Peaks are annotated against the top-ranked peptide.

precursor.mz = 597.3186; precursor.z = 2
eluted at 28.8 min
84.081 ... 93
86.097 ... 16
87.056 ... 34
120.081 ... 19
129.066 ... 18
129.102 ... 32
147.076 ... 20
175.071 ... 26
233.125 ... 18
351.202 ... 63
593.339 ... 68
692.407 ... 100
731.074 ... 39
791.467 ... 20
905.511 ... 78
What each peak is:
351.202	y3 +GFK
593.339	y4 +K[+114.0429]
692.407	y5 +V
905.511	y8 +GGV
175.071	b2 +SS
129.102	y1-H2O
147.076	a2
84.081	imm K-NH3
87.056	imm N
120.081	imm F
Best hit: SSNGGVVK[+114.0429]GFK 99%
Mods: a diglycine remnant of ubiquitin on K8 | Molecular formula: C51H84N16O17 | Theoretical neutral mass: 1192.6200 Da | Matched intensity: 83% | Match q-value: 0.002 | Protein: Polypyrimidine tract-binding protein 1 (Ptbp1, P17225) | Position in protein: 499-509 | Species: Mus musculus | Measured neutral mass: 1192.623 Da | Specificity: one end was not made by the enzyme | Residues whose order the peaks leave open: G4-V6, G9-K11

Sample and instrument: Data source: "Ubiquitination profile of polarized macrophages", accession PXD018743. Species sampled: Mus musculus. Experimental condition: material: macrophages; treatment: vehicle (PBS); extract: K-ε-GG ubiquitin remnant peptide enrichment. Cleavage enzyme: trypsin. Tandem mass spectra were obtained on Q Exactive by means of HCD fragmentation.